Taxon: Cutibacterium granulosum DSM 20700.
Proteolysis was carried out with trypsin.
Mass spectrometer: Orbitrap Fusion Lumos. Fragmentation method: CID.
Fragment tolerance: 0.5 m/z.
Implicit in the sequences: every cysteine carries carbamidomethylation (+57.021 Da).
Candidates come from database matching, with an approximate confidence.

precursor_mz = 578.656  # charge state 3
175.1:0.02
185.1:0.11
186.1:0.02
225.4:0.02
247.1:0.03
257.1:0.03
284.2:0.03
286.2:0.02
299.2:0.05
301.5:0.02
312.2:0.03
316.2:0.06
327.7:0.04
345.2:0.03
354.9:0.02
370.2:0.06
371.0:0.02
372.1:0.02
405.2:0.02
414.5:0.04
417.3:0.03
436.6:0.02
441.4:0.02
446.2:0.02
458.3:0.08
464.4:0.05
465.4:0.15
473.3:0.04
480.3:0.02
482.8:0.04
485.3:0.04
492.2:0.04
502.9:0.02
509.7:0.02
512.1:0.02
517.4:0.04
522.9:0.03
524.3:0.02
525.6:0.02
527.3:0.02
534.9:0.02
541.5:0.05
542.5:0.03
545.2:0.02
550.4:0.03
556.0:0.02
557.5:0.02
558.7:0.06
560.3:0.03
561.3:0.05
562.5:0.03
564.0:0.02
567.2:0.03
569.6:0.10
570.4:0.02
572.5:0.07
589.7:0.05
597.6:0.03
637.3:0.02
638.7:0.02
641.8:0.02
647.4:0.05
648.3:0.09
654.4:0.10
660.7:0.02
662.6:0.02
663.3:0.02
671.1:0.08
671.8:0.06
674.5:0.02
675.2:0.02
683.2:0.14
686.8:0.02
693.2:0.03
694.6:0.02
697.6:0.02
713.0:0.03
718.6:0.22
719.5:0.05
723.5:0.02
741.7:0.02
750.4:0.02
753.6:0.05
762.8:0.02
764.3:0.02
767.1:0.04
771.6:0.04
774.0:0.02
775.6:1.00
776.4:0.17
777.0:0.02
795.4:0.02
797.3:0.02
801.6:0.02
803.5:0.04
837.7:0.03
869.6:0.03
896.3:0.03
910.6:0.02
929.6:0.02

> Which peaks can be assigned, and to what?
775.6 y14^2+ | 718.6 y13^2+ | 683.2 y12^2+ | 185.1 b2 | 569.6 b6 | 370.2 b4 | 299.2 b3 | 312.2 y2 | 480.3 y4 | 570.4 b6 isotope | 175.1 y1 | 371.0 b4 isotope

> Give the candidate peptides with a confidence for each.
#1 AINAAQVIVLTCPAHR (99%)

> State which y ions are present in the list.
y1, y2, y4, y12, y13 and y14.

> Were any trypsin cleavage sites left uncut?
None.

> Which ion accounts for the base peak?
The peak at m/z 775.6 is y14^2+: the last 14 residues (NAAQVIVLTCPAHR), charge 2+.

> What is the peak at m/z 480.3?
The peak at m/z 480.3 is y4: the last 4 residues (PAHR), charge 1+.